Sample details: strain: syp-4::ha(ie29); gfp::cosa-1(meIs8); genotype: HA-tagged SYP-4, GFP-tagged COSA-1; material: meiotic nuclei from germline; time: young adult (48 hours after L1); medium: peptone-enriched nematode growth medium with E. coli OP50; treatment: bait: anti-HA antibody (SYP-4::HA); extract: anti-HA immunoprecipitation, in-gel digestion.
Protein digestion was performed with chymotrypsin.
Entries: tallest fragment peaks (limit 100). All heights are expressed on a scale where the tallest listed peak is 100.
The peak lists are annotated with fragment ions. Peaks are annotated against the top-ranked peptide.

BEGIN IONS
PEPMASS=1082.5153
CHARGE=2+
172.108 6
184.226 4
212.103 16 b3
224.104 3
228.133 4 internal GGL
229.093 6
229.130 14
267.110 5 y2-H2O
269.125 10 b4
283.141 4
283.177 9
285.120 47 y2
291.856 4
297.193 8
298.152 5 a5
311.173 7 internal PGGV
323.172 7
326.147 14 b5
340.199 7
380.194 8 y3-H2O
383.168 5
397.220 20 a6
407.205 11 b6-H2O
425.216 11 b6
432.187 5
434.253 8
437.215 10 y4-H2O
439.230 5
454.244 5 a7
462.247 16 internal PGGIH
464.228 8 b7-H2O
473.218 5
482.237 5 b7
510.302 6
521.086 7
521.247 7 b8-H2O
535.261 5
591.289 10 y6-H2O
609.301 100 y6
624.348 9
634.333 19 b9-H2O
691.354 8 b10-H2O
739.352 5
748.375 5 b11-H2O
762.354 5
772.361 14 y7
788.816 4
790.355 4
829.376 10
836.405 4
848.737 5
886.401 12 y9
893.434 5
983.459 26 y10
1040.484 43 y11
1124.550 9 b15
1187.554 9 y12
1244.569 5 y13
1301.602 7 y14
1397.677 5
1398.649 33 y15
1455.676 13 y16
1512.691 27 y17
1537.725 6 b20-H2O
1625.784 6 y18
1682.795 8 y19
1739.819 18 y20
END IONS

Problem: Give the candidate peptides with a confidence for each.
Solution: GGPGGVGGLGGPGGFGPGGYPGGIHE (99%)

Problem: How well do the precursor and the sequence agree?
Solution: The mass error is +1.2 ppm, as the calculated m/z is 1082.5140.